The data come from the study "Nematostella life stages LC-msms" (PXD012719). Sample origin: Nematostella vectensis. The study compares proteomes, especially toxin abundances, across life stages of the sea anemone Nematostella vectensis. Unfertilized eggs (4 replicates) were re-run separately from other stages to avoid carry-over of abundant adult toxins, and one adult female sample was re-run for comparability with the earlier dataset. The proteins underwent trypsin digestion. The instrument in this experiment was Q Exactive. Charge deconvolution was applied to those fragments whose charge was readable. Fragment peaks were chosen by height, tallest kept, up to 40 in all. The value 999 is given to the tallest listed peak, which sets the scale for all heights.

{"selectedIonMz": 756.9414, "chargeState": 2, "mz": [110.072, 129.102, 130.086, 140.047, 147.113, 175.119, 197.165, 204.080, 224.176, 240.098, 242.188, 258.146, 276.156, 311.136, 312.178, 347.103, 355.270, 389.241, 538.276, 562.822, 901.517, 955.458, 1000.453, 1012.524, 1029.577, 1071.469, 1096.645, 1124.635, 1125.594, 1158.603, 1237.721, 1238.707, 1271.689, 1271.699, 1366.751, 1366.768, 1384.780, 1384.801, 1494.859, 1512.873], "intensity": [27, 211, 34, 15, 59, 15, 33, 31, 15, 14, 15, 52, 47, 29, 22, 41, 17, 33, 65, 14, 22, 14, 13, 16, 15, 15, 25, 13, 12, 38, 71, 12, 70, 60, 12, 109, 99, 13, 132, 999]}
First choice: KLIEQNRELLEK 99%
Modifications: none
Elemental formula: C66H117N19O21
Calculated mass: 1511.8671 Da
Precursor mass error: +0.7 ppm
Explained intensity: 77%
Bonds covered: 8 of 11
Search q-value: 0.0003
Source protein: FERM domain-containing protein (NEMVEDRAFT_v1g247943, A7SXF9)
Position in protein: 375-386
Order not shown by the fragments: N6-L9
Assignments:
ion	m/z
y1	147.113
y2	276.156
y3	389.241
y7	901.517
y8	1029.577
y9	1158.603
y10	1271.699
y11	1384.780
b2	242.188
b3	355.270
b9	1124.635
b9^2+	562.822
b10	1237.721
b11	1366.768
y1-H2O	129.102
y1-NH3	130.086
y2-H2O	258.146
y8-NH3	1012.524
b2-H2O	224.176
a9	1096.645
parent	1512.873